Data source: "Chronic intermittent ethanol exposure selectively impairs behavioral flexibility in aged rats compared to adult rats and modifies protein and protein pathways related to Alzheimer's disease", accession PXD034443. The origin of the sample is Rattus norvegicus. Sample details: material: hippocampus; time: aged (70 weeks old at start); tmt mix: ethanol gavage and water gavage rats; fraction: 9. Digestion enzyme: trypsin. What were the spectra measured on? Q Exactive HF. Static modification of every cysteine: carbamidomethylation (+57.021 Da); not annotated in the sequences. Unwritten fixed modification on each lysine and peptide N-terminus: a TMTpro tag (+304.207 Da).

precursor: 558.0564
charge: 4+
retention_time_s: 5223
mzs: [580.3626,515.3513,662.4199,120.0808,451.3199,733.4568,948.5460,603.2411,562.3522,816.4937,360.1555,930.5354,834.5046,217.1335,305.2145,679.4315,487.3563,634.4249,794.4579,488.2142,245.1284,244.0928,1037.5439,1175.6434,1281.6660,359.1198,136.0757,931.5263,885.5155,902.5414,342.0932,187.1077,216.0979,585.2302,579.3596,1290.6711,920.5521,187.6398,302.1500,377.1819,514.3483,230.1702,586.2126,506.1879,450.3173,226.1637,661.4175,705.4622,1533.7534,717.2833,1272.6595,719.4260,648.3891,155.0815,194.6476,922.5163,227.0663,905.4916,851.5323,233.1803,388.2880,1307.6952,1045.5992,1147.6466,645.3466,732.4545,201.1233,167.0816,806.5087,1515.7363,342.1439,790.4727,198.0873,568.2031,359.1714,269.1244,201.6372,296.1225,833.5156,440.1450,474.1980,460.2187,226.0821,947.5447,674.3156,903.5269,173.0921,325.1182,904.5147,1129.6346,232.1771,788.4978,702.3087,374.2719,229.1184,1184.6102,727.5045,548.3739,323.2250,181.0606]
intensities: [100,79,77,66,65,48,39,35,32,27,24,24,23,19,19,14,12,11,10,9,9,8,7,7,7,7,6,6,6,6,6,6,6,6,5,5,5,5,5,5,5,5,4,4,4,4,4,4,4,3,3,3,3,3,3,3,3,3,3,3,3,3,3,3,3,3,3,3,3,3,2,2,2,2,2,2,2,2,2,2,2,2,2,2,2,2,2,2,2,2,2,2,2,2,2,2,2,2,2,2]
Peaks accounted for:
580.3626: y2
515.3513: b2
662.4199: b3
120.0808: immonium F
451.3199: y1
733.4568: b4
948.5460: b6
603.2411: internal PFDQD
562.3522: y2-H2O
816.4937: b5-H2O
360.1555: internal PFD
930.5354: b6-H2O
834.5046: b5
217.1335: internal PF-CO
305.2145: intact tag
679.4315: y3
487.3563: a2
634.4249: a3
794.4579: y4
488.2142: internal PFDQ
245.1284: internal PF
244.0928: internal DQ
1037.5439: y6
1175.6434: b8-NH3
1281.6660: y8
359.1198: internal DQD
931.5263: b6-NH3
216.0979: internal TN
1290.6711: b9-NH3
920.5521: a6
506.1879: internal FDQD
226.1637: y1^2
661.4175: y3-H2O
705.4622: a4
1533.7534: b11-NH3
155.0815: internal AT-H2O
922.5163: y5
905.4916: y5-NH3
1307.6952: b9
1045.5992: b7
201.1233: internal VE-CO
806.5087: a5
198.0873: internal TN-H2O
359.1714: internal NPF
474.1980: internal NPFD
460.2187: internal TNPF
173.0921: internal AT
904.5147: y5-H2O
702.3087: internal PFDQDV
374.2719: a1
229.1184: internal VE
1184.6102: y7
Plausible peptides:
#1 PLFATNPFDQDVEK | near certain, 99%
PTMs: only the fixed ones | Theoretical neutral mass: 2228.1974 Da | Mass error: -0.4 ppm | Intensity explained: 85% | Cleavages seen: 12 of 13 | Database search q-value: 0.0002 | Protein match: RCG55706 (Stam, A0A0G2K9W6) | Taxon: Rattus norvegicus | Observed mass: 2228.196 Da